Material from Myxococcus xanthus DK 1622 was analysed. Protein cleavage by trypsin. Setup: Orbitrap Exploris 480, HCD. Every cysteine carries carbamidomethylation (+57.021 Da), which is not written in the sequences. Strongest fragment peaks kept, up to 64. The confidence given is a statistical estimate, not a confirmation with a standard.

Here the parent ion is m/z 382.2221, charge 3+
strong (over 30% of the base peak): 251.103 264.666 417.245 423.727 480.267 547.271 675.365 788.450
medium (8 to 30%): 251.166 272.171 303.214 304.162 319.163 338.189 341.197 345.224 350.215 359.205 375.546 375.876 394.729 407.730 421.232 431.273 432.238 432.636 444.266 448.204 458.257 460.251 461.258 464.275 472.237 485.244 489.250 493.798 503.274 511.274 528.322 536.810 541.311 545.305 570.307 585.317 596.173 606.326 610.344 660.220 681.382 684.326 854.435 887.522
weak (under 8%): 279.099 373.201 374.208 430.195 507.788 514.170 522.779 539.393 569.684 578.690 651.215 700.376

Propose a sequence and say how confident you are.
1. SAVVLKVEDGK, near certain

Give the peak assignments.
y7 at 788.450; y6 at 675.365; y5 at 547.271; y9^2+ at 493.798; y8^2+ at 444.266; y7^2+ at 394.729; y4 at 448.204; y3 at 319.163; y6^2+ at 338.189; y8 at 887.522; y4-H2O at 430.195